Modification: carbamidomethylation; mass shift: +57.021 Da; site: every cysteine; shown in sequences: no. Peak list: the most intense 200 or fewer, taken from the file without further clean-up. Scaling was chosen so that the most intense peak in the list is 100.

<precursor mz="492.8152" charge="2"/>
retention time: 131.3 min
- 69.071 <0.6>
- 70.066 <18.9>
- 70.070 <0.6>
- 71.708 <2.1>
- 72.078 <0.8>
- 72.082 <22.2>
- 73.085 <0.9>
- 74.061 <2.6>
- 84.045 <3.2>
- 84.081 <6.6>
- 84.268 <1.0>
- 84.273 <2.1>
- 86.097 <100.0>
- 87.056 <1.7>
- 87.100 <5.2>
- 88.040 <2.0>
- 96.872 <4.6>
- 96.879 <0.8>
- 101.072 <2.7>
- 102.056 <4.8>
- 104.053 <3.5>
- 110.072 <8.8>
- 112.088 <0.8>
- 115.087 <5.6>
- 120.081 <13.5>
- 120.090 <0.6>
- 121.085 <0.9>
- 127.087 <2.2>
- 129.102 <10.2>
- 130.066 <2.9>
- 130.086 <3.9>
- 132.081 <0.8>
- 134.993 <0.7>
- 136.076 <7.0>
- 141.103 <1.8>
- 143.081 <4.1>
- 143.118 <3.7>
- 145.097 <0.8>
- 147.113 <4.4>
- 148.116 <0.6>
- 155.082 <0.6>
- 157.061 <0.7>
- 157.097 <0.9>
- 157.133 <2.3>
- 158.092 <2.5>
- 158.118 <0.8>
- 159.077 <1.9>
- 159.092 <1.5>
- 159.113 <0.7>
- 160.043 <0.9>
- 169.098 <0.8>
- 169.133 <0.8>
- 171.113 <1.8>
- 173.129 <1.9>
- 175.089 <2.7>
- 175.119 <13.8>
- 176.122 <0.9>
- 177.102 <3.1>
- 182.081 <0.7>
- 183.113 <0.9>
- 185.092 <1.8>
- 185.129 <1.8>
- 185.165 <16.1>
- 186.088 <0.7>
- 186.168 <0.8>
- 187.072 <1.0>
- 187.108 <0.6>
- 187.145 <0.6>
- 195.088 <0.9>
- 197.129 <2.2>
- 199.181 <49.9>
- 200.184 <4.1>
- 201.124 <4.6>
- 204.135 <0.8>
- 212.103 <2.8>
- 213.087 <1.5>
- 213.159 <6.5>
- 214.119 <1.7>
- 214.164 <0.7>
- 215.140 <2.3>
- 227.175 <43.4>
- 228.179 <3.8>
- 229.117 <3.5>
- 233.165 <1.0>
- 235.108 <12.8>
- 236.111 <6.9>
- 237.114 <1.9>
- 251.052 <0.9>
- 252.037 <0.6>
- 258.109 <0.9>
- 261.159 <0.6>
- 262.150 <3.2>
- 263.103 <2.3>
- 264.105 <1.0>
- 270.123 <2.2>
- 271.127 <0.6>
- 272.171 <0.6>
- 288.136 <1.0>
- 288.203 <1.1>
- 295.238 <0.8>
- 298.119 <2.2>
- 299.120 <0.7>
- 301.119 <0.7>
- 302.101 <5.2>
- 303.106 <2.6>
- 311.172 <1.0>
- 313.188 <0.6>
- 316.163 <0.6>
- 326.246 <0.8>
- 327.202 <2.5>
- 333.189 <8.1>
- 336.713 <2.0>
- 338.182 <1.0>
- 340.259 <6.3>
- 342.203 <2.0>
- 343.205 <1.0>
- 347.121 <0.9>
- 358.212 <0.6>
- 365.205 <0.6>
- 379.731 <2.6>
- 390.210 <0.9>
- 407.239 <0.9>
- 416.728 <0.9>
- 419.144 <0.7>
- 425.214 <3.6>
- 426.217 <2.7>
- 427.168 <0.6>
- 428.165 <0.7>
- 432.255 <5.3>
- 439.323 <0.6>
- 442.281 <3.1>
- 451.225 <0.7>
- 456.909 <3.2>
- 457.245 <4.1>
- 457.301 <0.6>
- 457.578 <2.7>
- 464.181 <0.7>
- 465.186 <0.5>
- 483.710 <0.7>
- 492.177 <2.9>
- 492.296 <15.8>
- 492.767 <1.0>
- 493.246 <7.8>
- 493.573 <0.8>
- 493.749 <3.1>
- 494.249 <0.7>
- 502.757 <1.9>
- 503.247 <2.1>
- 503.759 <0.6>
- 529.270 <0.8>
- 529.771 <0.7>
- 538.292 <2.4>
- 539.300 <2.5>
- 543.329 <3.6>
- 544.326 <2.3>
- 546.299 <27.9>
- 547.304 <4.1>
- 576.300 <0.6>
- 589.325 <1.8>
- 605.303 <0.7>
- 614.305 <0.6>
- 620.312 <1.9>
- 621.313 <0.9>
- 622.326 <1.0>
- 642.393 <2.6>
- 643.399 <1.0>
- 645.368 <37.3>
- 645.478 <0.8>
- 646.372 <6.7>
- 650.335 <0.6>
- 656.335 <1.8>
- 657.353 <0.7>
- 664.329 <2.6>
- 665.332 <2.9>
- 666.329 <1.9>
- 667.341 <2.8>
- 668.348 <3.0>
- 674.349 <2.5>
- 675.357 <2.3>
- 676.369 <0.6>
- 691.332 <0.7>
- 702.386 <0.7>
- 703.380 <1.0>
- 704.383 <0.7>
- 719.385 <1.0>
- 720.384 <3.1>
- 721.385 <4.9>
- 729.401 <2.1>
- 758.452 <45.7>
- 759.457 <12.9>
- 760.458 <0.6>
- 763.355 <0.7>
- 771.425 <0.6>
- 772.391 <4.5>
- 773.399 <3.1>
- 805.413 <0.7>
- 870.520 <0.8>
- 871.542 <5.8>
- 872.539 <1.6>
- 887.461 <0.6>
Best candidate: LLIVNVASR
Reliability: confident, 99%
Precursor mass error: +3.1 ppm
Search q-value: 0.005
Neutral mass: 983.616 Da
Order taken from the database: none
Annotation: y1 = 175.12, y2 = 262.15, y3 = 333.19, y4 = 432.26, y5 = 546.30, y6 = 645.37, y7 = 758.45, y7++ = 379.73, y8 = 871.54, b2 = 227.18, b3 = 340.26, y1-NH3 = 158.09, y3-NH3 = 316.16, y5-NH3 = 529.27, a2 = 199.18, int(VA-CO) = 143.12, int(AS) = 159.08, int(VA) = 171.11, int(IV-CO) = 185.17, int(IV) = 213.16, int(VN) = 214.12, int(VNV) = 313.19, int(LIV) = 326.25, int(IVN) = 327.20, immonium V = 72.08, immonium L/I = 86.10, immonium N = 87.06, immonium R-NH3 = 112.09, immonium V M+1 = 73.09, immonium L/I M+1 = 87.10, y1 M+1 = 176.12, int(IV-CO) M+1 = 186.17, a2 M+1 = 200.18, int(IV) M+1 = 214.16, b2 M+1 = 228.18, y5 M+1 = 547.30, y6 M+1 = 646.37, y7 M+1 = 759.46, y7 M+2 = 760.46, y8 M+1 = 872.54

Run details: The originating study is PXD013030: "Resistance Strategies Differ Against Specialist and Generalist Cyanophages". The protease used was trypsin. Which instrument and fragmentation? Q Exactive and HCD.